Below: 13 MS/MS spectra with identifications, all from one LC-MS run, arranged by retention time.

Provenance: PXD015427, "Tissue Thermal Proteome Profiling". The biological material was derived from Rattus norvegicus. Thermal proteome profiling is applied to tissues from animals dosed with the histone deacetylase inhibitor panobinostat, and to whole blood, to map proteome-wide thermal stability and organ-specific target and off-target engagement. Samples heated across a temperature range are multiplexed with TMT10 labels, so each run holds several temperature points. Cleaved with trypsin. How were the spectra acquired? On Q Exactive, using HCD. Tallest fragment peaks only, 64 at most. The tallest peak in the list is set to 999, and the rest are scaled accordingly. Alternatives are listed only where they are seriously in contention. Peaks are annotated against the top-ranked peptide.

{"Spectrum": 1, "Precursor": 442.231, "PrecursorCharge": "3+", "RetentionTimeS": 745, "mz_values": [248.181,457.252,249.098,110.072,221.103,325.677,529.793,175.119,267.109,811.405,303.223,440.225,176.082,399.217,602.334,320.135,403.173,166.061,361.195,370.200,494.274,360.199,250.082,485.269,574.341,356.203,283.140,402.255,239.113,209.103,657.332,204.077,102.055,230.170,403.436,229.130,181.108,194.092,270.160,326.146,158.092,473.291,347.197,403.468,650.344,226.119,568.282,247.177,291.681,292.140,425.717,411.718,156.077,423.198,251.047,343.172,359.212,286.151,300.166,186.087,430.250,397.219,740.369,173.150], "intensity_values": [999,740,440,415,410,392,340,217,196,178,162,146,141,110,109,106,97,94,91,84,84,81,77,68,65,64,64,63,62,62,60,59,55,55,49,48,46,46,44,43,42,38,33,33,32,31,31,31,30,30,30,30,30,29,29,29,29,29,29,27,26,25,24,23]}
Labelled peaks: [(175.119, "y1"), (360.199, "y3"), (457.252, "y4"), (229.130, "y4^2"), (657.332, "y6"), (359.212, "b1"), (370.200, "b5^2"), (158.092, "y1-NH3"), (286.151, "y2-NH3"), (343.172, "y3-NH3"), (440.225, "y4-NH3"), (568.282, "y5-H2O"), (740.369, "y7-H2O"), (811.405, "y8-H2O"), (650.344, "b4-H2O"), (325.677, "b4-H2O^2"), (361.195, "b5-H2O^2"), (425.717, "b6-H2O^2"), (283.140, "internal PGQ"), (102.055, "Imm-E"), (110.072, "Imm-H"), (230.170, "tag ion")]
Putative peptide: (tmt)-EHATAEPGQR (high, 99%)

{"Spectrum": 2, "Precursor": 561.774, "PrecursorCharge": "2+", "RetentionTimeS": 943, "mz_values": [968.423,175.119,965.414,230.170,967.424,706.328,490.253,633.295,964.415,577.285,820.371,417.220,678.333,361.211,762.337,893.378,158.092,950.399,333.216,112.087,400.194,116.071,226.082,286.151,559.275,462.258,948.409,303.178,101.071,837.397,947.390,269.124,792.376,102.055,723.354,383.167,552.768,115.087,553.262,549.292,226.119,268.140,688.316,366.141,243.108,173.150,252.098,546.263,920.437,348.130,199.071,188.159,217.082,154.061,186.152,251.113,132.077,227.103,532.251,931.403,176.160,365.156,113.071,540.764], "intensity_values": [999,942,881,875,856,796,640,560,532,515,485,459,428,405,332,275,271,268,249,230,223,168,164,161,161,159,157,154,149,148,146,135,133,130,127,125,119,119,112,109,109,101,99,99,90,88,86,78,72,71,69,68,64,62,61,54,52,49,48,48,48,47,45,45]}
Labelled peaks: [(175.119, "y1"), (303.178, "y2"), (417.220, "y3"), (546.263, "y4"), (633.295, "y5"), (762.337, "y6"), (361.211, "b1"), (490.253, "b2"), (577.285, "b3"), (706.328, "b4"), (820.371, "b5"), (158.092, "y1-NH3"), (286.151, "y2-NH3"), (400.194, "y3-NH3"), (559.275, "b3-H2O"), (688.316, "b4-H2O"), (931.403, "b6-NH3"), (333.216, "a1"), (462.258, "a2"), (549.292, "a3"), (678.333, "a4"), (792.376, "a5"), (552.768, "p-H2O^2"), (553.262, "p-NH3^2"), (199.071, "internal ES-H2O"), (217.082, "internal ES"), (243.108, "internal NQ"), (101.071, "Imm-Q"), (102.055, "Imm-E"), (112.087, "Imm-R-NH3"), (230.170, "tag ion")]
Putative peptide: (tmt)-MESENQR (high, 99%)

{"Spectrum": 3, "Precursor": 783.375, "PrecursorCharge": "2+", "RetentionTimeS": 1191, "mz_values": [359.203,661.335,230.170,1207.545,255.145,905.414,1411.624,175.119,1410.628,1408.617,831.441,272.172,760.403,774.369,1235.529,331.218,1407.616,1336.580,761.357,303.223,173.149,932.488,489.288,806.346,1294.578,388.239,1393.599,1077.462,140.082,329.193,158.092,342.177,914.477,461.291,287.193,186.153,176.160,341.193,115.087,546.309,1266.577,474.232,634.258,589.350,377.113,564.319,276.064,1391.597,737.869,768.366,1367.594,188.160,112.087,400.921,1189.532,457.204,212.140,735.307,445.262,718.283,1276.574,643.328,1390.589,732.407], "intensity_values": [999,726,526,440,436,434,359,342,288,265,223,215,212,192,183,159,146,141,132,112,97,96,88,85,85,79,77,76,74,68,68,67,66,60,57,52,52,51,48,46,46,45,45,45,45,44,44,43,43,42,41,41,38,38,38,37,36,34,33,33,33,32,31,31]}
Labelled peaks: [(175.119, "y1"), (272.172, "y2"), (359.203, "y3"), (474.232, "y4"), (634.258, "y5"), (735.307, "y6"), (806.346, "y7"), (905.414, "y8"), (1077.462, "y10"), (1235.529, "y12"), (331.218, "b1"), (388.239, "b2"), (489.288, "b3"), (546.309, "b4"), (661.335, "b5"), (760.403, "b6"), (831.441, "b7"), (932.488, "b8"), (1207.545, "b10"), (1294.578, "b11"), (158.092, "y1-NH3"), (255.145, "y2-NH3"), (341.193, "y3-H2O"), (342.177, "y3-NH3"), (457.204, "y4-NH3"), (718.283, "y6-NH3"), (643.328, "b5-H2O"), (914.477, "b8-H2O"), (1189.532, "b10-H2O"), (1276.574, "b11-H2O"), (303.223, "a1"), (461.291, "a3"), (732.407, "a6"), (1266.577, "a11"), (774.369, "p-H2O^2"), (276.064, "internal C(cam)D"), (377.113, "internal TC(cam)D"), (112.087, "Imm-R-NH3"), (230.170, "tag ion")]
Putative peptide: (tmt)-TGTGDVATC(cam)DSPR (high, 99%)

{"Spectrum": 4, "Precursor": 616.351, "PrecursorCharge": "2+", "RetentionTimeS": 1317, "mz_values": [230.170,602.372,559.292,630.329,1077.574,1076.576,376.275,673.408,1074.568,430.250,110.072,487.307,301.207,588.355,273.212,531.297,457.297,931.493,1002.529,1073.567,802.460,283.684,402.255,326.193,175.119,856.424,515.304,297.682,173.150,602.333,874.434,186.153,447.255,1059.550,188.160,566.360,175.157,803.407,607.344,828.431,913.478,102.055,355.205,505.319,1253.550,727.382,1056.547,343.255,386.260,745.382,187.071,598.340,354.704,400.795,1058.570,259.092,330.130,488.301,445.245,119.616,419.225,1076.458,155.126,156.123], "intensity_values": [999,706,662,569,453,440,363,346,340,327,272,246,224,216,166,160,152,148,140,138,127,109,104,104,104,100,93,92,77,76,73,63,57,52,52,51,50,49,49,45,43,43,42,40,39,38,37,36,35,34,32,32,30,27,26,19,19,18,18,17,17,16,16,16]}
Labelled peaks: [(376.275, "y1"), (505.319, "y2"), (602.372, "y3"), (673.408, "y4"), (931.493, "y6"), (301.207, "b1"), (430.250, "b2"), (559.292, "b3"), (630.329, "b4"), (727.382, "b5"), (856.424, "b6"), (487.307, "y2-H2O"), (913.478, "y6-H2O"), (273.212, "a1"), (402.255, "a2"), (531.297, "a3"), (602.333, "a4"), (828.431, "a6"), (607.344, "p-H2O^2"), (259.092, "internal EE"), (330.130, "internal EEA"), (102.055, "Imm-E"), (230.170, "tag ion")]
Putative peptide: (tmt)-AEEAPEK(tmt) (high, 99%)

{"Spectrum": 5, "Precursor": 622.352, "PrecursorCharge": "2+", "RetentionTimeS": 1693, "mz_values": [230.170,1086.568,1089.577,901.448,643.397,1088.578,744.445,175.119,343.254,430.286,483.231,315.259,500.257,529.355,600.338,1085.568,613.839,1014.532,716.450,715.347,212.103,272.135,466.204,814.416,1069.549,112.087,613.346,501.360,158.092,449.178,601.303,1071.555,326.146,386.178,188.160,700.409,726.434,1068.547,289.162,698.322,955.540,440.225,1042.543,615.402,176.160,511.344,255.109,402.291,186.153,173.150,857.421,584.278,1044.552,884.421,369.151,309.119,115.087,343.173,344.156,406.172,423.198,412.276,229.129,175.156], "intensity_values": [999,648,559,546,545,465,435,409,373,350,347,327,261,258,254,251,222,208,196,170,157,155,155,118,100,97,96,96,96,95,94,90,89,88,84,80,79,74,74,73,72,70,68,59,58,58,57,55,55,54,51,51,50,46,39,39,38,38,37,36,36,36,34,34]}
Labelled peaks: [(175.119, "y1"), (289.162, "y2"), (500.257, "y4"), (601.303, "y5"), (715.347, "y6"), (814.416, "y7"), (901.448, "y8"), (343.254, "b1"), (430.286, "b2"), (529.355, "b3"), (643.397, "b4"), (744.445, "b5"), (955.540, "b7"), (158.092, "y1-NH3"), (272.135, "y2-NH3"), (386.178, "y3-NH3"), (483.231, "y4-NH3"), (584.278, "y5-NH3"), (698.322, "y6-NH3"), (884.421, "y8-NH3"), (412.276, "b2-H2O"), (511.344, "b3-H2O"), (726.434, "b5-H2O"), (315.259, "a1"), (402.291, "a2"), (501.360, "a3"), (615.402, "a4"), (716.450, "a5"), (613.346, "p-H2O^2"), (613.839, "p-NH3^2"), (212.103, "internal PN"), (326.146, "internal PNN"), (112.087, "Imm-R-NH3"), (230.170, "tag ion")]
Putative peptide: (tmt)-LSVNTPNNR (high, 99%)

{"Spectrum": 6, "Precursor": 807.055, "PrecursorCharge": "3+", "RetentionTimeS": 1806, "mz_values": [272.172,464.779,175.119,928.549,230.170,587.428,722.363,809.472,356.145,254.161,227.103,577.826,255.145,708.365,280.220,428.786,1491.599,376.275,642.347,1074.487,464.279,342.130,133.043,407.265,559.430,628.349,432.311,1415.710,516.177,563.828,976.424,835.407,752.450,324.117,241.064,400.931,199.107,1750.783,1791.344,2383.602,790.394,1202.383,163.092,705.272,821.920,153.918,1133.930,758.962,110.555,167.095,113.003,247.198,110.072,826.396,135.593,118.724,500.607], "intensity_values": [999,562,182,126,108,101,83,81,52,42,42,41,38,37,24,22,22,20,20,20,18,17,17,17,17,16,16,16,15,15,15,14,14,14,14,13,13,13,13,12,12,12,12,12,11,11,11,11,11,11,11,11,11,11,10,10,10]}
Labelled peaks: [(175.119, "y1"), (272.172, "y2"), (1491.599, "y12"), (587.428, "b1"), (407.265, "b3^2"), (928.549, "b4"), (464.779, "b4^2"), (577.826, "b6^2"), (642.347, "b7^2"), (722.363, "b8^2"), (835.407, "b10^2"), (1074.487, "b14^2"), (254.161, "y2-H2O"), (255.145, "y2-NH3"), (559.430, "a1"), (199.107, "internal PE-CO"), (227.103, "internal PE"), (324.117, "internal PED-H2O"), (342.130, "internal PED"), (356.145, "internal PEE"), (516.177, "internal PEEC(cam)"), (705.272, "internal PEEAYD"), (133.043, "Imm-C(cam)"), (230.170, "tag ion")]
Putative peptide: (tmt)-K(tmt)PEDPEEC(cam)PEEAYDPR (high, 99%)

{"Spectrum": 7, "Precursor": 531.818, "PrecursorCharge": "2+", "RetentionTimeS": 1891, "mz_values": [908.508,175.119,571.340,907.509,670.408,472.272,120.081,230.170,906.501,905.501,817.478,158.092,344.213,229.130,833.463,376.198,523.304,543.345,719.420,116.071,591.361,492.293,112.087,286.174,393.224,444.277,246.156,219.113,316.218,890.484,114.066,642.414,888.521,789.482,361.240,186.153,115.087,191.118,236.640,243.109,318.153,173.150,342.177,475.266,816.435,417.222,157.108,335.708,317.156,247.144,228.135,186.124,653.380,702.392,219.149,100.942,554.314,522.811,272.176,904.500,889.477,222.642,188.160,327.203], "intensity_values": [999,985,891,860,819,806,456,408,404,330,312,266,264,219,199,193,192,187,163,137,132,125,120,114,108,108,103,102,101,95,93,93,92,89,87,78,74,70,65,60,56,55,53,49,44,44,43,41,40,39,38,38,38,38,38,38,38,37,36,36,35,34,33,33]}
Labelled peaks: [(175.119, "y1"), (246.156, "y2"), (393.224, "y3"), (492.293, "y4"), (591.361, "y5"), (719.420, "y6"), (344.213, "b1"), (472.272, "b2"), (571.340, "b3"), (670.408, "b4"), (817.478, "b5"), (888.521, "b6"), (157.108, "y1-H2O"), (158.092, "y1-NH3"), (229.130, "y2-NH3"), (376.198, "y3-NH3"), (475.266, "y4-NH3"), (702.392, "y6-NH3"), (554.314, "b3-NH3"), (653.380, "b4-NH3"), (316.218, "a1"), (444.277, "a2"), (543.345, "a3"), (642.414, "a4"), (789.482, "a5"), (522.811, "p-H2O^2"), (523.304, "p-NH3^2"), (191.118, "internal FA-CO"), (219.113, "internal FA"), (219.149, "internal VF-CO"), (228.135, "internal QV"), (247.144, "internal VF"), (327.203, "internal QVV"), (112.087, "Imm-R-NH3"), (120.081, "Imm-F"), (230.170, "tag ion")]
Putative peptide: (tmt)-NQVVFAR (high, 99%)

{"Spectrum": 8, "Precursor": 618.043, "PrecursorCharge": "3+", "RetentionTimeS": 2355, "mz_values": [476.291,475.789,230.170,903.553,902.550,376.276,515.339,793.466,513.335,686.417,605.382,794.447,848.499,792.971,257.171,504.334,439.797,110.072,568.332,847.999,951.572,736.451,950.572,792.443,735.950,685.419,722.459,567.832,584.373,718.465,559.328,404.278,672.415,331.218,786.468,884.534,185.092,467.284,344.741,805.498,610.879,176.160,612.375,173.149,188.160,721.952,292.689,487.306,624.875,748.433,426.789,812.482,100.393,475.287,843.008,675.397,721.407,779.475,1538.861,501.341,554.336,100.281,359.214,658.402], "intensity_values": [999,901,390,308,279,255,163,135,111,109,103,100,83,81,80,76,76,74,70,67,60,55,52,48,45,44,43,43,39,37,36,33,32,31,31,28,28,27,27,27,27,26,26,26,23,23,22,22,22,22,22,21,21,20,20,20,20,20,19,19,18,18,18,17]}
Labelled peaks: [(376.276, "y1"), (504.334, "y2"), (605.382, "y3"), (718.465, "y4"), (805.498, "y5"), (902.550, "y6"), (331.218, "b1"), (344.741, "b2^2"), (950.572, "b4"), (475.789, "b4^2"), (567.832, "b6^2"), (487.306, "y2-NH3"), (884.534, "y6-H2O"), (230.170, "tag ion"), (476.291, "b4^2 iso1"), (903.553, "y6 iso1"), (951.572, "b4 iso1")]
Putative peptide: (tmt)-TK(tmt)FDPSLTQK(tmt) (high, 99%)

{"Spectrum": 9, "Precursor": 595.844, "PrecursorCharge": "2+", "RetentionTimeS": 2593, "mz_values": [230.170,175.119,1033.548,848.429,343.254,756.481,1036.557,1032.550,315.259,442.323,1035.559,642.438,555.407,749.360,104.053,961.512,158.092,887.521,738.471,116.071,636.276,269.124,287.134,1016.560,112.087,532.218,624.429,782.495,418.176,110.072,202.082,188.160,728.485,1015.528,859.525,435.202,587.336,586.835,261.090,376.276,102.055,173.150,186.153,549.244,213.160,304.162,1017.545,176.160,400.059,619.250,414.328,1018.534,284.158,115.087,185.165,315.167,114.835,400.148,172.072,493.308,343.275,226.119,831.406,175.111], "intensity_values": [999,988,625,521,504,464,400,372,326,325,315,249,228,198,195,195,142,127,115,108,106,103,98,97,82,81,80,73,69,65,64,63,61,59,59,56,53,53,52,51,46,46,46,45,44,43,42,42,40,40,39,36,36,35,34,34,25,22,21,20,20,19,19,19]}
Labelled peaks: [(175.119, "y1"), (304.162, "y2"), (435.202, "y3"), (549.244, "y4"), (636.276, "y5"), (749.360, "y6"), (848.429, "y7"), (343.254, "b1"), (442.323, "b2"), (555.407, "b3"), (642.438, "b4"), (756.481, "b5"), (887.521, "b6"), (1016.560, "b7"), (158.092, "y1-NH3"), (287.134, "y2-NH3"), (418.176, "y3-NH3"), (532.218, "y4-NH3"), (619.250, "y5-NH3"), (831.406, "y7-NH3"), (624.429, "b4-H2O"), (738.471, "b5-H2O"), (315.259, "a1"), (414.328, "a2"), (728.485, "a5"), (859.525, "a6"), (586.835, "p-H2O^2"), (185.165, "internal VL-CO"), (202.082, "internal SN"), (213.160, "internal VL"), (261.090, "internal ME"), (315.167, "internal LSN"), (102.055, "Imm-E"), (104.053, "Imm-M"), (112.087, "Imm-R-NH3"), (230.170, "tag ion"), (587.336, "p-H2O^2 iso1")]
Putative peptide: (tmt)-IVLSNMER (high, 99%)

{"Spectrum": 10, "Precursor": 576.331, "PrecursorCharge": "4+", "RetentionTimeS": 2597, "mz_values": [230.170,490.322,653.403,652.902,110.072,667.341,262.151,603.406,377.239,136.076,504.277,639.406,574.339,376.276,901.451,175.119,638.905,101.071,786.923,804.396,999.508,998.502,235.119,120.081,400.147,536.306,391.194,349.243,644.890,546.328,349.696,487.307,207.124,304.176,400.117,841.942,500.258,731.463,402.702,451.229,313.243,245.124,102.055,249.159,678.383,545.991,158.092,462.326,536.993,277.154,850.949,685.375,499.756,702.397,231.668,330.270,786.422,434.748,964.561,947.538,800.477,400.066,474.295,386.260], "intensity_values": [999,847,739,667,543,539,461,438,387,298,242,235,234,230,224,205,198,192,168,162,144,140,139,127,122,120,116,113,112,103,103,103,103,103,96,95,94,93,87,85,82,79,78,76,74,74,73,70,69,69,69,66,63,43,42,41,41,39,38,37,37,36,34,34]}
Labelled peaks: [(175.119, "y1"), (262.151, "y2"), (391.194, "y3"), (504.277, "y4"), (667.341, "y5"), (804.396, "y6"), (402.702, "y6^2"), (901.451, "y7"), (451.229, "y7^2"), (998.502, "y8"), (499.756, "y8^2"), (678.383, "y9^2"), (786.422, "y11^2"), (377.239, "b1"), (490.322, "b2"), (603.406, "b3"), (731.463, "b4"), (947.538, "b6"), (652.902, "b7^2"), (545.991, "b10^3"), (158.092, "y1-NH3"), (245.124, "y2-NH3"), (841.942, "y12-NH3^2"), (349.243, "a1"), (462.326, "a2"), (207.124, "internal PH-CO"), (235.119, "internal PH"), (249.159, "internal YL-CO"), (277.154, "internal YL"), (487.307, "internal EK(tmt)"), (574.339, "internal SEK(tmt)"), (702.397, "internal QSEK(tmt)"), (101.071, "Imm-Q"), (102.055, "Imm-E"), (110.072, "Imm-H"), (120.081, "Imm-F"), (136.076, "Imm-Y"), (230.170, "tag ion"), (546.328, "b10^3 iso1"), (653.403, "b7^2 iso1"), (999.508, "y8 iso1")]
Putative peptide: (tmt)-FIIQSEK(tmt)PPHYLESR (high, 99%)

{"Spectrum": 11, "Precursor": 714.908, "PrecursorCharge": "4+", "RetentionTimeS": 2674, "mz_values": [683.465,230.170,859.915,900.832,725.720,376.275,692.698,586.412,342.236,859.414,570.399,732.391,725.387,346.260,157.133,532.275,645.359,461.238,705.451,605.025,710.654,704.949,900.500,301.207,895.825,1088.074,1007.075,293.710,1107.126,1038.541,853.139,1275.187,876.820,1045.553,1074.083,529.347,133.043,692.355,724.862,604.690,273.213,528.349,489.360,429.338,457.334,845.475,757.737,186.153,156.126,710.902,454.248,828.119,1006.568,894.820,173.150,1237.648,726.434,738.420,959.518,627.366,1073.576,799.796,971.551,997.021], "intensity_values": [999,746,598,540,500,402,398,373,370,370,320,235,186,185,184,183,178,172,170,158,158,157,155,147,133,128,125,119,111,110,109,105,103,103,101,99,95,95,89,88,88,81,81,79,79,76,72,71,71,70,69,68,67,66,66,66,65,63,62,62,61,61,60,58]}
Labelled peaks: [(376.275, "y1"), (489.360, "y2"), (586.412, "y3"), (293.710, "y3^2"), (683.465, "y4"), (342.236, "y4^2"), (570.399, "y6^2"), (704.949, "y9^2"), (604.690, "y12^3"), (1006.568, "y14^2"), (301.207, "b1"), (461.238, "b2"), (532.275, "b3"), (645.359, "b4"), (732.391, "b5"), (845.475, "b6"), (1045.553, "b8"), (724.862, "b11^2"), (859.414, "b14^2"), (725.387, "b16^3"), (757.737, "b17^3"), (273.213, "a1"), (710.654, "p-NH3^4"), (429.338, "internal K(tmt)V-CO"), (457.334, "internal K(tmt)V"), (627.366, "internal PGDK(tmt)"), (726.434, "internal PGDK(tmt)V"), (133.043, "Imm-C(cam)"), (230.170, "tag ion"), (605.025, "y12^3 iso1"), (705.451, "y9^2 iso1"), (710.902, "p-NH3^4 iso1"), (859.915, "b14^2 iso1"), (1007.075, "y14^2 iso1")]
Putative peptide: (tmt)-AC(cam)ALSIAESC(cam)RPGDK(tmt)VPPIK(tmt) (high, 99%)

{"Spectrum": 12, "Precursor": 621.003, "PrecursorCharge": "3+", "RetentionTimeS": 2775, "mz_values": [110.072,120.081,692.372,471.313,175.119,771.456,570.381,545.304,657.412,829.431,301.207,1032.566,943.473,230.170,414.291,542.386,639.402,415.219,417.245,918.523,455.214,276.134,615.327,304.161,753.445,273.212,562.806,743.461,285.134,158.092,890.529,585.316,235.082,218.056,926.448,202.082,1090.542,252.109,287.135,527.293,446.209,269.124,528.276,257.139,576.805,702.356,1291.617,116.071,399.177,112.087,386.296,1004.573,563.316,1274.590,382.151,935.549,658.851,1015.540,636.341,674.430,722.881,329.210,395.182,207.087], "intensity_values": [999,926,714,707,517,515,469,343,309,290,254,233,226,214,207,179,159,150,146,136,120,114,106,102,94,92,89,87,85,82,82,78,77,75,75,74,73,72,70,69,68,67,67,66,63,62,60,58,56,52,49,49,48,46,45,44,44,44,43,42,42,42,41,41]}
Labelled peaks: [(175.119, "y1"), (304.161, "y2"), (417.245, "y3"), (545.304, "y4"), (692.372, "y5"), (829.431, "y6"), (415.219, "y6^2"), (943.473, "y7"), (1090.542, "y8"), (1291.617, "y10"), (301.207, "b1"), (414.291, "b2"), (471.313, "b3"), (570.381, "b4"), (657.412, "b5"), (771.456, "b6"), (918.523, "b7"), (1032.566, "b8"), (585.316, "b9^2"), (658.851, "b10^2"), (722.881, "b11^2"), (158.092, "y1-NH3"), (287.135, "y2-NH3"), (527.293, "y4-H2O"), (528.276, "y4-NH3"), (926.448, "y7-NH3"), (1274.590, "y10-NH3"), (639.402, "b5-H2O"), (753.445, "b6-H2O"), (1015.540, "b8-NH3"), (576.805, "b9-NH3^2"), (273.212, "a1"), (386.296, "a2"), (542.386, "a4"), (743.461, "a6"), (890.529, "a7"), (1004.573, "a8"), (615.327, "p-NH3^3"), (202.082, "internal SN"), (252.109, "internal NH"), (257.139, "internal HF-CO"), (276.134, "internal FQ"), (285.134, "internal HF"), (399.177, "internal FNH"), (110.072, "Imm-H"), (112.087, "Imm-R-NH3"), (120.081, "Imm-F"), (230.170, "tag ion")]
Putative peptide: (tmt)-ALGVSNFNHFQIER (high, 99%)

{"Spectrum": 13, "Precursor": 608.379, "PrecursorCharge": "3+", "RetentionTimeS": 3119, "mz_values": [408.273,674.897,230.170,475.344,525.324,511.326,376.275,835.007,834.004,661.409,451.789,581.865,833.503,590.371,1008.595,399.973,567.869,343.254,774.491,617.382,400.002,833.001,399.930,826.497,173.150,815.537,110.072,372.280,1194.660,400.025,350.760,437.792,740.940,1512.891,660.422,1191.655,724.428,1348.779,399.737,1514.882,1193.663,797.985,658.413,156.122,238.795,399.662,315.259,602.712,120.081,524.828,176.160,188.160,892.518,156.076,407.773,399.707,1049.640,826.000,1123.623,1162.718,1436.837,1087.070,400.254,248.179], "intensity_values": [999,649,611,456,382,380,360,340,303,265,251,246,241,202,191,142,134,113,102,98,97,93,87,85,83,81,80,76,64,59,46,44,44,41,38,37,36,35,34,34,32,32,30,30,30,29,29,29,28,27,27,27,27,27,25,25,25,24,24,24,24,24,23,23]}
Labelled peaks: [(376.275, "y1"), (475.344, "y2"), (590.371, "y3"), (661.409, "y4"), (774.491, "y5"), (1008.595, "y7"), (1123.623, "y8"), (740.940, "y9^2"), (343.254, "b1"), (350.760, "b2^2"), (815.537, "b3"), (408.273, "b3^2"), (451.789, "b4^2"), (1049.640, "b5"), (525.324, "b5^2"), (1162.718, "b6"), (581.865, "b6^2"), (617.382, "b7^2"), (1348.779, "b8"), (674.897, "b8^2"), (724.428, "b9^2"), (315.259, "a1"), (120.081, "Imm-F"), (230.170, "tag ion")]
Putative peptide: (tmt)-LK(tmt)DSFLADVK(tmt) (high, 99%)